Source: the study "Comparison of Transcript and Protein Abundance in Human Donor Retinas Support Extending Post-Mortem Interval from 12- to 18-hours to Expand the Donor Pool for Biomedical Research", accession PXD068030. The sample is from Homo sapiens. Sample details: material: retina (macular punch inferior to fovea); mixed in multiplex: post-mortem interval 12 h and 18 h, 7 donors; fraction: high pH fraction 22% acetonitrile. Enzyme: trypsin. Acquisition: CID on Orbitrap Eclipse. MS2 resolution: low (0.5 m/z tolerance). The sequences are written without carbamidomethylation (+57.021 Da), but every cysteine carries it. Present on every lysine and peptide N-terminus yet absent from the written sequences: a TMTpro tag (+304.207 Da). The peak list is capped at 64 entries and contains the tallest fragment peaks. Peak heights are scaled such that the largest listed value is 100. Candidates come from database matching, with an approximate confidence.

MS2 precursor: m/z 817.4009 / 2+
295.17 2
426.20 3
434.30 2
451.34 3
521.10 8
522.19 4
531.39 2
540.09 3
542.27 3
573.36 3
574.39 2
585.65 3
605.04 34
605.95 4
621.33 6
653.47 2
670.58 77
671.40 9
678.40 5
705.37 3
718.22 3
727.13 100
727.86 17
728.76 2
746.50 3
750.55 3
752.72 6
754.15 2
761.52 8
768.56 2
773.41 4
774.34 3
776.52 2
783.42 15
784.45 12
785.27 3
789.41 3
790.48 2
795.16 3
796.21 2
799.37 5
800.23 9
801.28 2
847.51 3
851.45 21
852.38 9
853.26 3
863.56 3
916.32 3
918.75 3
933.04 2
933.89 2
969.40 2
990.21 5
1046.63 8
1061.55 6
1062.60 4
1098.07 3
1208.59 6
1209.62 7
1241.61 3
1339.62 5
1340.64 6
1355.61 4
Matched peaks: [(295.17, "y2"), (426.20, "y3"), (573.36, "y4"), (783.42, "y6"), (969.40, "y8"), (434.30, "b1"), (851.45, "b5"), (1061.55, "b7"), (1208.59, "b8"), (1339.62, "b9"), (852.38, "b5 M+1"), (1062.60, "b7 M+1")]
Putative peptide: ECAGEPLFMLY 0.90
PTMs: only the fixed ones
Chemical formula: C68[13C]7H113N13[15N]2O21S2
Explained intensity: 16%
Bond coverage: 6 of 10
Peptide ends: one end was not made by the enzyme
Order not fixed by the main ion series: C2-A3, G4-E5, P6-L7, L10-Y11